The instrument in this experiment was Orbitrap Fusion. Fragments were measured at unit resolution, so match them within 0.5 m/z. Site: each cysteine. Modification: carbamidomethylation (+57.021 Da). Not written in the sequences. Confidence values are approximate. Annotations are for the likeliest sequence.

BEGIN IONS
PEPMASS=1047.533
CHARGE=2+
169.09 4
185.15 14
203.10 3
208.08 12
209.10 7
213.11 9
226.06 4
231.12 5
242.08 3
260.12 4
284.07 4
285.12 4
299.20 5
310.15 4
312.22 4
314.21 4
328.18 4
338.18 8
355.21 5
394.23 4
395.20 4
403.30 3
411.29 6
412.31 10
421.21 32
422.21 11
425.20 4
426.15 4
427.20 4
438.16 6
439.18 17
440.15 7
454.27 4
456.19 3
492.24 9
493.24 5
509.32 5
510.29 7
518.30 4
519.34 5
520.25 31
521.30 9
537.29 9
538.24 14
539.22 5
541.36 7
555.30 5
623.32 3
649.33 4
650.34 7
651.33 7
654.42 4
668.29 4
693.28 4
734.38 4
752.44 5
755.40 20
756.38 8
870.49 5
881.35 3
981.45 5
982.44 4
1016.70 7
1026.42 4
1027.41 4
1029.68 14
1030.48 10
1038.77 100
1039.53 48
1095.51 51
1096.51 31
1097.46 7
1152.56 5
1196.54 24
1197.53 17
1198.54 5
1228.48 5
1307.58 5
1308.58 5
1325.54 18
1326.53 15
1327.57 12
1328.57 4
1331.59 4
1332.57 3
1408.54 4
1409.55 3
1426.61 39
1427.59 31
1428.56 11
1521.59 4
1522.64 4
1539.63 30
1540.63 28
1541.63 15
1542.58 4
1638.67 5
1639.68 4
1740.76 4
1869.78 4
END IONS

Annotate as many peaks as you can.
185.15,y1
299.20,y2
412.31,y3
541.36,y4
654.42,y5
755.40,y6
1095.51,y9
1196.54,y10
1325.54,y11
1426.61,y12
1539.63,y13
226.06,b2
355.21,b3
456.19,b4
555.30,b5
668.29,b6
394.23,y3-H2O
1307.58,y11-H2O
1308.58,y11-NH3
208.08,b2-H2O
338.18,b3-NH3
438.16,b4-H2O
439.18,b4-NH3
537.29,b5-H2O
538.24,b5-NH3
650.34,b6-H2O
752.44,b7-NH3
881.35,b8-NH3
1038.77,prec-H2O^2
440.15,b4-NH3 isotope
539.22,b5-NH3 isotope
756.38,y6 isotope
1197.53,y10 isotope
1326.53,y11 isotope
1427.59,y12 isotope
1540.63,y13 isotope

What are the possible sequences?
1. QPETVLTETPQDTIELNR[Label:13C(6)15N(4)] - 99%